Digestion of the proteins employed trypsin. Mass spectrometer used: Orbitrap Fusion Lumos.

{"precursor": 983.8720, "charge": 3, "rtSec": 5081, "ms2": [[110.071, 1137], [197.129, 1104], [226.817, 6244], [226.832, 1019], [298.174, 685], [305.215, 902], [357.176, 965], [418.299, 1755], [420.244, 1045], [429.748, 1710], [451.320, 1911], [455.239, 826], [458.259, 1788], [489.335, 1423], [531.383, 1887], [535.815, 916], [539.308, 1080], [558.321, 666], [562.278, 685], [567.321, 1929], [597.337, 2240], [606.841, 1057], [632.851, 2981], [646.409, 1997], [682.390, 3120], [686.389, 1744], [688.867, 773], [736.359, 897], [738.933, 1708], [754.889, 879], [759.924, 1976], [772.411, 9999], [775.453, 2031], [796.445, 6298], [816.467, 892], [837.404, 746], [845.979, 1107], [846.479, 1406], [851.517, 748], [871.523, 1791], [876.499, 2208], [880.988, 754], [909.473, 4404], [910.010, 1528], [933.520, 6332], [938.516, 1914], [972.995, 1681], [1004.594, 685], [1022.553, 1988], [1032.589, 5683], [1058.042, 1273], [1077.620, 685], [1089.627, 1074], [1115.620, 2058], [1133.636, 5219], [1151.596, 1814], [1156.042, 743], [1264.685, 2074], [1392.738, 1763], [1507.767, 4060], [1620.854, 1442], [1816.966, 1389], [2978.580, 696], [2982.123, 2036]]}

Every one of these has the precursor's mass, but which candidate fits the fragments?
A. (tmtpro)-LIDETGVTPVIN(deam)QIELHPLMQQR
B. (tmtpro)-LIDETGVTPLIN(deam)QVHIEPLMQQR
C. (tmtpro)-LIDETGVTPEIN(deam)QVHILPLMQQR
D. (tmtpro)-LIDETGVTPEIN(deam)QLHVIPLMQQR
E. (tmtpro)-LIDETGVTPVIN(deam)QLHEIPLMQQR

Option A.

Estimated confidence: 95%
Fragment assignments: 110.071 -> H immonium | 197.129 -> PV internal | 298.174 -> VTP internal | 305.215 -> tag ion | 357.176 -> IN(deam)Q internal | 418.299 -> b(1) | 455.239 -> y(7)²⁺ | 531.383 -> b(2) | 562.278 -> y(4) | 632.851 -> y(10)²⁺ | 646.409 -> b(3) | 772.411 -> y(6) | 775.453 -> b(4) | 876.499 -> b(5) | 909.473 -> y(7) | 933.520 -> b(6) | 1004.594 -> a(7) | 1022.553 -> y(8) | 1032.589 -> b(7) | 1115.620 -> b(8)-H2O | 1133.636 -> b(8) | 1151.596 -> y(9) | 1264.685 -> y(10) | 1392.738 -> y(11) | 1507.767 -> y(12) | 1620.854 -> y(13) | 1816.966 -> y(15)